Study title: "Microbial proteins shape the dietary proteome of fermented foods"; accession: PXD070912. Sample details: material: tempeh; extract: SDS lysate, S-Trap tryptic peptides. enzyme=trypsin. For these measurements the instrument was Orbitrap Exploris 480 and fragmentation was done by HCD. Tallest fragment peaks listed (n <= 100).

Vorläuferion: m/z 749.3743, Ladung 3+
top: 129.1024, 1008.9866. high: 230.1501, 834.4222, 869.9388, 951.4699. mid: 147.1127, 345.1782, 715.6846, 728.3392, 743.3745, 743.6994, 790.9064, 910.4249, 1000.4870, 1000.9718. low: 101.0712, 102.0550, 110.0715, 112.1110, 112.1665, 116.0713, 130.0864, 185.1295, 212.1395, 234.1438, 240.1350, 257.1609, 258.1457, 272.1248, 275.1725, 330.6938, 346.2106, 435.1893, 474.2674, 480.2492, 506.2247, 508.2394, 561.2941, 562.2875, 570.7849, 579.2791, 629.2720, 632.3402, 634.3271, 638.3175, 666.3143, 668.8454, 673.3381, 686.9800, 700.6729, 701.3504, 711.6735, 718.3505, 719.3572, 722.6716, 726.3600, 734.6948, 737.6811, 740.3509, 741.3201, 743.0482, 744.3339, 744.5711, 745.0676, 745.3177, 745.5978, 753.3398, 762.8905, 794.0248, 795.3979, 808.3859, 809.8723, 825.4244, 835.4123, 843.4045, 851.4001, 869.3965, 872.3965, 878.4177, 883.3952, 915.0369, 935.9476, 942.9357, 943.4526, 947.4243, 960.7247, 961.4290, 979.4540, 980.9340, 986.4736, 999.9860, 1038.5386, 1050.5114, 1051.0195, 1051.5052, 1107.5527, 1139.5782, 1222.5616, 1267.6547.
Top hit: TKDYASGGAQKTKDYASGAAQK, 99%
PTMs: none | Elemental formula: C95H152N28O35 | Monoisotopic mass: 2245.0975 Da | Mass error: +1.6 ppm | Matched intensity: 71% | Cleavages seen: 17 of 21 | Measured neutral mass: 2245.101 Da
Interpreted peaks:
Imm-Q: 101.0712
y1-H2O: 129.1024
y1-NH3: 130.0864
y1: 147.1127
b2-H2O: 212.1395
b2: 230.1501
y2-H2O: 257.1609
y2-NH3: 258.1457
y2: 275.1725
b3: 345.1782
y3: 346.2106
y5: 474.2674
a4: 480.2492
b4: 508.2394
y6: 561.2941
b5: 579.2791
y7: 632.3402
y12(2+): 634.3271
a6: 638.3175
b6: 666.3143
b13(2+): 668.8454
b14(2+): 726.3600
precursor-H2O(3+): 743.3745
precursor-NH3(3+): 743.6994
y16(2+): 790.9064
y8: 795.3979
y17-H2O(2+): 825.4244
y17(2+): 834.4222
b16(2+): 843.4045
b9: 851.4001
y18(2+): 869.9388
b17-NH3(2+): 878.4177
y9: 910.4249
y19(2+): 951.4699
b10-H2O: 961.4290
b10: 979.4540
b20(2+): 986.4736
y20-H2O(2+): 999.9860
y20-NH3(2+): 1000.4870
y20(2+): 1008.9866
y10: 1038.5386
b21(2+): 1050.5114
b21(2+) iso1: 1051.0195
b11: 1107.5527
y11: 1139.5782
y12: 1267.6547